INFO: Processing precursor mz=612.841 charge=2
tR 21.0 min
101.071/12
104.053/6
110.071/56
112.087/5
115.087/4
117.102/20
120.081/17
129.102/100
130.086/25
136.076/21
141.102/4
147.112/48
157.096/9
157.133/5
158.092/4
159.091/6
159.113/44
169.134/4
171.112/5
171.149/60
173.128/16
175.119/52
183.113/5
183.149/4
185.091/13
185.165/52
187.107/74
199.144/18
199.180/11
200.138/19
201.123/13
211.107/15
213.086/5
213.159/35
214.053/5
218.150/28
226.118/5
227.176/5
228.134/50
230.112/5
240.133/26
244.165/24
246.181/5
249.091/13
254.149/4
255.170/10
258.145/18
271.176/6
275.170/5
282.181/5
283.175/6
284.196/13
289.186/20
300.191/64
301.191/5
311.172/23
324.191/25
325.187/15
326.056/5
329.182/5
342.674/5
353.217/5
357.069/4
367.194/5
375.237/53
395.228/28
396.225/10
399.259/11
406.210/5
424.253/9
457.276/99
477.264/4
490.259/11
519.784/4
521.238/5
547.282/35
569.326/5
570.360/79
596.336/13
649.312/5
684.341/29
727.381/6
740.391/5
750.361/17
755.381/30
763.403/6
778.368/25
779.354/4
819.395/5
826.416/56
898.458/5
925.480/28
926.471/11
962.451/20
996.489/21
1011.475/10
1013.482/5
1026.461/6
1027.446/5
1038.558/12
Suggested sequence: SVLVAAHGN[Deamidated]SLR, 98%
Modifications: deamidation on N9 | Theoretical neutral mass: 1223.6622 Da | Explained intensity: 32% | Observed mass: 1223.667 Da | Residues the ladder does not order: S10-L11
What each peak is: 175.119 [y1], 375.237 [y3], 490.259 [y4], 547.282 [y5], 684.341 [y6], 342.674 [y6++], 755.381 [y7], 826.416 [y8], 925.480 [y9], 1038.558 [y10], 519.784 [y10++], 569.326 [y11++], 187.107 [b2], 300.191 [b3], 399.259 [b4], 158.092 [y1-NH3], 271.176 [y2-NH3], 282.181 [b3-H2O], 159.113 [a2], 284.196 [internal-LVA], 110.071 [Imm-H], 112.087 [Imm-R-NH3]

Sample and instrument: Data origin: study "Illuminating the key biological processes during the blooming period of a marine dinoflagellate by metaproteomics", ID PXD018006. In terms of species, the sample is from Prorocentrum donghaiense. Conditions of this sample: material: cells (field phytoplankton); setting: coastal sea, dinoflagellate bloom area; extract: tryptic peptides, high-pH reversed-phase fraction. The proteins had been digested by trypsin. Fragmentation was carried out by HCD, with Q Exactive HF as the instrument.